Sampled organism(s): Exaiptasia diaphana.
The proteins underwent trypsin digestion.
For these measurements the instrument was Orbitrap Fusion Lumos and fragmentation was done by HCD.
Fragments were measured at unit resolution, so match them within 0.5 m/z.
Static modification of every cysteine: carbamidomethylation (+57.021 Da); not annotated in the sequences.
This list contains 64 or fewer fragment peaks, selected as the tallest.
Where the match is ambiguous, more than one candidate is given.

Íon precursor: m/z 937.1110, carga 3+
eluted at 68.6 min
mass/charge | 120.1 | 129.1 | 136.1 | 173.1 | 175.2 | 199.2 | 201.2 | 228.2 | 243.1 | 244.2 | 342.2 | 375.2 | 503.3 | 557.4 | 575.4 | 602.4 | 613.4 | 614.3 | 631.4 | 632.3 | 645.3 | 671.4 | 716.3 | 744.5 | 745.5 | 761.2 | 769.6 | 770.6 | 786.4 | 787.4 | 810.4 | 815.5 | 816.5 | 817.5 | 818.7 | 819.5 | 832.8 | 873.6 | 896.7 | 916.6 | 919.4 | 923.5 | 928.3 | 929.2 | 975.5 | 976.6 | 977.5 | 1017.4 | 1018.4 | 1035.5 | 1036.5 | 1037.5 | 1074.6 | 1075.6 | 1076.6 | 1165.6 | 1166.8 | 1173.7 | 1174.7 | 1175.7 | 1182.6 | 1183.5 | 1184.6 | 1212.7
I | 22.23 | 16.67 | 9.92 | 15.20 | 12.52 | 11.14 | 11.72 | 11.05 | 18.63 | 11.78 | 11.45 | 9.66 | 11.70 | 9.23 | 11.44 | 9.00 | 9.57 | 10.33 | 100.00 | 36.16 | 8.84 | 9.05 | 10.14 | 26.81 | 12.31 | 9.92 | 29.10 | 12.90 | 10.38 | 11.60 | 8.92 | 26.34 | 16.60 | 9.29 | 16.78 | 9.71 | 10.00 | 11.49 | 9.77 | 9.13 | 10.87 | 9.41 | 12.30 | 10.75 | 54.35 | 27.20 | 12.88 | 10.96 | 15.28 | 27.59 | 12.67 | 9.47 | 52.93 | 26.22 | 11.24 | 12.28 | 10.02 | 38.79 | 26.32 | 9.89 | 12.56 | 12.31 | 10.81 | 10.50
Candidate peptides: {"SLGDSDSCNVFLNQVVVCALPSNASR": "highly likely, 90%"}
Calculated mass: 2808.3171 Da; Error: -2.1 ppm; Intensity explained: 58%; Backbone bonds with an ion: 11 of 25; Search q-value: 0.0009; Source protein: Cytosol aminopeptidase domain-containing protein (A0A913WUM5); Residues: 58-83; Neutral mass: 2808.311 Da; Residues the ladder does not order: S1-L2, G3-D6, S7-V10, F11-Q14, P21-S25
Fragment ions:
* 120.1 = Imm-F
* 175.2 = y1
* 201.2 = b2
* 575.4 = b6
* 613.4 = y6-H2O
* 614.3 = y6-NH3
* 631.4 = y6
* 632.3 = y6 isotope
* 744.5 = y7
* 745.5 = y7 isotope
* 769.6 = b14^2
* 815.5 = y8
* 816.5 = y8 isotope
* 919.4 = b9-NH3
* 975.5 = y9
* 976.6 = y9 isotope
* 1017.4 = b10-H2O
* 1018.4 = b10-NH3
* 1035.5 = b10
* 1036.5 = b10 isotope
* 1074.6 = y10
* 1075.6 = y10 isotope
* 1173.7 = y11
* 1174.7 = y11 isotope